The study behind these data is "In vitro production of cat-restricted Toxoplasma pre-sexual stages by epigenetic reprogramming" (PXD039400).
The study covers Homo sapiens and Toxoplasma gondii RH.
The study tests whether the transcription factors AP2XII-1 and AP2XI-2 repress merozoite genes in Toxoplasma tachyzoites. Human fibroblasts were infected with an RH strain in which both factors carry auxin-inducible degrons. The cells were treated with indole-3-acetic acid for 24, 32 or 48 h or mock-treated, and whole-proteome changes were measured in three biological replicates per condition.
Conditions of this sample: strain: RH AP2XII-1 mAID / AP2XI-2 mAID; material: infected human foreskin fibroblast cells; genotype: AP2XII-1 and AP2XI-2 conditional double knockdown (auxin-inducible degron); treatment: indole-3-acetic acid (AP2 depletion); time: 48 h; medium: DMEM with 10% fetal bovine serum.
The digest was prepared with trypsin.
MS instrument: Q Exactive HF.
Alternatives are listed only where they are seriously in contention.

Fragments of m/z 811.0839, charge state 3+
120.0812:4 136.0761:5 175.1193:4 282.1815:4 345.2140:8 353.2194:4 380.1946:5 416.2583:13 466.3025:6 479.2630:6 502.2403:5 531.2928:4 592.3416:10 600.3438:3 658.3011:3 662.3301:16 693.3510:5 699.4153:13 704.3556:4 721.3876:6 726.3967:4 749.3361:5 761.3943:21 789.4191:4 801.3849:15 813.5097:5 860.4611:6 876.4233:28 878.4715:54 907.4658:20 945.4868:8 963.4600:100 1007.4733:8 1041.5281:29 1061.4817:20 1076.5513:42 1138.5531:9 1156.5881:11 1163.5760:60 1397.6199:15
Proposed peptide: ELHVLSQAYNLSLSDVMDLQR
Confidence: near certain, 99%
Modifications: none | Chemical formula: C105H171N29O35S | Mass error: +3.5 ppm | Bonds covered: 14 of 20 | Protein: Adenosine/AMP deaminase domain-containing protein (BN1205_043570, B9Q017) | Organism: Toxoplasma gondii
Fragment ions:
* 963.4600 = y8
* 1163.5760 = y10
* 878.4715 = b8
* 1076.5513 = y9
* 1041.5281 = b9
* 876.4233 = y7
* 761.3943 = y6
* 662.3301 = y5
* 416.2583 = y3
* 592.3416 = b5
* 1138.5531 = b10-NH3
* 860.4611 = b8-H2O
* 479.2630 = b4
* 380.1946 = b3
* 136.0761 = Y immonium
* 531.2928 = y4
* 175.1193 = y1
* 789.4191 = b7-H2O